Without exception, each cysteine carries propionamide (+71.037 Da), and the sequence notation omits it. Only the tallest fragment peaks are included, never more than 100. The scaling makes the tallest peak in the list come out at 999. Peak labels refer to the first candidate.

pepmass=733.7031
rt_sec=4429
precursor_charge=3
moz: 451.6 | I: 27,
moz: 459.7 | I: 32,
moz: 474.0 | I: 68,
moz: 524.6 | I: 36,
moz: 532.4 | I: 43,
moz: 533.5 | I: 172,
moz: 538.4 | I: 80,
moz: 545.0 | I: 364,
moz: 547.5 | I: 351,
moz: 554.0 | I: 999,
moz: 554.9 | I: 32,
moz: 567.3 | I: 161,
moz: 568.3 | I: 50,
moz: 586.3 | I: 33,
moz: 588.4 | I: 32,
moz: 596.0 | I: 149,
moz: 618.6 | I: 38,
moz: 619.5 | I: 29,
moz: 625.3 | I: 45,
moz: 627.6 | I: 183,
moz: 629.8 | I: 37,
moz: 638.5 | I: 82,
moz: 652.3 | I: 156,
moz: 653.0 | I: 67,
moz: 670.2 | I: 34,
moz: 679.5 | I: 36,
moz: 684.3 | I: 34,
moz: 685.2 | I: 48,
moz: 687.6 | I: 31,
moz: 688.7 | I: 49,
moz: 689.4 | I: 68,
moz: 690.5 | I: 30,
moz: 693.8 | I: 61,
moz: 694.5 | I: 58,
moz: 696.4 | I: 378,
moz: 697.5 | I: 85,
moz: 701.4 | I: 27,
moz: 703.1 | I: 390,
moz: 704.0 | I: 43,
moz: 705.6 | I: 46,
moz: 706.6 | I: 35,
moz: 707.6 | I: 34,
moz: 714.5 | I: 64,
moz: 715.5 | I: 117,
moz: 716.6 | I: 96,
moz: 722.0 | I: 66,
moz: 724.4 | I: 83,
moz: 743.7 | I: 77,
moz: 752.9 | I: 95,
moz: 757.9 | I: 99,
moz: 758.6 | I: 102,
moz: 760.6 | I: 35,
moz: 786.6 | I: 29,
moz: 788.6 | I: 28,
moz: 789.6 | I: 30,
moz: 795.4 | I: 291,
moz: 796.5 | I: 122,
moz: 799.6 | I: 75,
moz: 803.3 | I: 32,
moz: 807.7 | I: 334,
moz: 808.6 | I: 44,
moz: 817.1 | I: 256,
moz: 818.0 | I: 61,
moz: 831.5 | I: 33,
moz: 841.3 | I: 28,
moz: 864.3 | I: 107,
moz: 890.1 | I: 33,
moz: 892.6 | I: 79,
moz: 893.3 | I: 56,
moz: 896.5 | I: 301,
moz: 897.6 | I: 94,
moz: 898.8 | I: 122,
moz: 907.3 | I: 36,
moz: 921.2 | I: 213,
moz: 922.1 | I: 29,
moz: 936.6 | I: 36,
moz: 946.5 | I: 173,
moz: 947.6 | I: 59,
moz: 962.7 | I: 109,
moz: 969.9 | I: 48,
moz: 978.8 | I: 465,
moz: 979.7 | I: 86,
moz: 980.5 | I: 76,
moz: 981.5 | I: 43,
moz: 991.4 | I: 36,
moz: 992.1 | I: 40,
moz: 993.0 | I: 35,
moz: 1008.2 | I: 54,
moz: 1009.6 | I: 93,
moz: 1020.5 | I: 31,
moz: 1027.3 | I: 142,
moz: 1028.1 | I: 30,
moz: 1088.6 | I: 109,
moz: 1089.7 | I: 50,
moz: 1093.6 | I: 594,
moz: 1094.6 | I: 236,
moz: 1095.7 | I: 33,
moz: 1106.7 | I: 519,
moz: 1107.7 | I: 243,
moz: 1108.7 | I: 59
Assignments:
567.3 → y4+
696.4 → y5+ +E
795.4 → y6+ +V
896.5 → y7+ +T
1009.6 → y8+ +L
1106.7 → y9+ +P
554.0 → y9++
627.6 → y10++ +F
758.6 → y12++ +DF
946.5 → b8+
1093.6 → b9+ +F
547.5 → b9++
596.0 → b10++ +P
703.1 → b12++ +LT
817.1 → b14++ +VE
898.8 → b15++ +Y
962.7 → b16++ +Q
1027.3 → b17++ +E
538.4 → b9-H2O++
568.3 → y4+ isotope
697.5 → y5+ isotope
796.5 → y6+ isotope
897.6 → y7+ isotope
947.6 → b8+ isotope
1094.6 → b9+ isotope
1107.7 → y9+ isotope
Proposed sequence: DIREGIDFFPLTVEYQEK
Match confidence: near certain, 99%
Precursor mass error: -0.9 ppm
Share of listed intensity explained: 55%

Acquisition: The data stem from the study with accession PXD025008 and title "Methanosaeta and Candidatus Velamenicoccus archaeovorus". The sample: run type: fraction series; organism: Methanosaeta and Candidatus Velamenicoccus archaeovorus (enrichment culture); material: cells; medium: methanogenic medium with limonene as carbon source; extract: 10 000 S pellet (10kS cells); fraction: gel slice 02. The protease here was trypsin. Run on LTQ Orbitrap Velos, fragmented with CID. Low-resolution MS/MS; allow 0.5 m/z on fragment masses.